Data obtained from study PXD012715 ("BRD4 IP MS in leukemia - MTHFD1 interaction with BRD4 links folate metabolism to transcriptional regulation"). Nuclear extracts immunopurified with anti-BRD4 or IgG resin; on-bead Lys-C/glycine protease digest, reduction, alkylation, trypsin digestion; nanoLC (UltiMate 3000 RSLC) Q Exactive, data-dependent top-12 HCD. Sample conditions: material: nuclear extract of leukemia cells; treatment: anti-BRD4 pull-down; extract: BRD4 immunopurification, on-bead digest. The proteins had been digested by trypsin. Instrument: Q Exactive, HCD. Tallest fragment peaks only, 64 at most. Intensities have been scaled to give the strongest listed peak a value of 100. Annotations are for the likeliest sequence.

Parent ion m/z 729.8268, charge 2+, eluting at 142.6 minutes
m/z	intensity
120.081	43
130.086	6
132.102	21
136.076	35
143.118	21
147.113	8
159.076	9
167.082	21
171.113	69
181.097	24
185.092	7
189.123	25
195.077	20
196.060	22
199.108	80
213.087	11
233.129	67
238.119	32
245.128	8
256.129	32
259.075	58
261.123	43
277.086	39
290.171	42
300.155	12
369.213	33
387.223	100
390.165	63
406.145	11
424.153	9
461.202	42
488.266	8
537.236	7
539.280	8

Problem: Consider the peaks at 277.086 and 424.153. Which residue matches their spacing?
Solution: With a residue mass of 147.068, phenylalanine (F) matches the gap of 147.067.

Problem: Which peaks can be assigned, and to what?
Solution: 387.223 = y4; 199.108 = int TP; 171.113 = y2-H2O; 233.129 = int PY-CO; 390.165 = int PYE; 259.075 = b2-H2O; 120.081 = imm. F; 261.123 = int PY; 290.171 = y3; 461.202 = int PYEA; 277.086 = b2; 136.076 = imm. Y; 369.213 = y4-H2O; 238.119 = int PTG-H2O; 256.129 = int PTG; 189.123 = y2; 181.097 = int TP-H2O; 132.102 = y1; 300.155 = int TPT; 406.145 = b3-H2O; 213.087 = b2-CH4SO; 424.153 = b3; 159.076 = int AS; 488.266 = y5; 245.128 = int FP; 537.236 = int FPYE

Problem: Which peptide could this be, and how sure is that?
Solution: EM(+15.99)FPYEASTPTGI (0.99)

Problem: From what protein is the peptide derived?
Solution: Lamina-associated polypeptide 2, isoforms beta/gamma (TMPO, P42167), residues 347 to 359.

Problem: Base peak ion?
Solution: For m/z 387.223, the assignment is y4: the last 4 residues (PTGI), charge 1+.

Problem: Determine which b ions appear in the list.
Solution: b2 and b3.